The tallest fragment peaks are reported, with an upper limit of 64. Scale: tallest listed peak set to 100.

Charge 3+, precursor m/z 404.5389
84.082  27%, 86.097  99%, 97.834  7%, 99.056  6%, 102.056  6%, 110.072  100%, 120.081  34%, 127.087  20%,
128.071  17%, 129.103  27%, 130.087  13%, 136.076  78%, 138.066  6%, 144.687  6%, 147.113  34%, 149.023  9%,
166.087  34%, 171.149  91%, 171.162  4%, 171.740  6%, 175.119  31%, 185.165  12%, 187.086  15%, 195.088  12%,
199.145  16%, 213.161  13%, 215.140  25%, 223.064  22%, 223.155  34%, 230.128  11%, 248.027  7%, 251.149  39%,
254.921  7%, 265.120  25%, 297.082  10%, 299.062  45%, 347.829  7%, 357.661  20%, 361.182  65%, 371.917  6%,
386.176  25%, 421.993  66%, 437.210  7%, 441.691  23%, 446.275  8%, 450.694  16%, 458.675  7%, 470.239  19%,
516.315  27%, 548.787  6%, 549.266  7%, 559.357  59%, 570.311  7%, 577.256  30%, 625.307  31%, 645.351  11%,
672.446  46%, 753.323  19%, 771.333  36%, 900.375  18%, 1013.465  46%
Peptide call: VVLEGHTDE[+57.0215]R
Assignment confidence: likely
Peak annotations:
* 175.119 = y1
* 361.182 = y2
* 577.256 = y4
* 357.661 = y5++
* 771.333 = y6
* 386.176 = y6++
* 900.375 = y7
* 450.694 = y7++
* 1013.465 = y8
* 199.145 = b2
* 753.323 = y6-H2O
* 441.691 = y7-H2O++
* 171.149 = a2
* 185.165 = int(VL-CO)
* 195.088 = int(GH)
* 213.161 = int(VL)
* 86.097 = L/I immonium
* 102.056 = E immonium
* 110.072 = H immonium

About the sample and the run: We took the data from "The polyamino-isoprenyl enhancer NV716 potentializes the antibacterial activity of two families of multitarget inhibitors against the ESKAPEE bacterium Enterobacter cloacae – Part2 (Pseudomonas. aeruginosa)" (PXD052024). organism=Pseudomonas aeruginosa BWHPSA046. Sample conditions: strain: PAO1; material: total cell lysate; extract: streptavidin enrichment of desthiobiotin-clicked proteins. Proteolysis: trypsin. Spectra were acquired on Q Exactive Plus. Peaks come from MaxQuant's processed lists, in which most multiply charged fragments are given as 1+.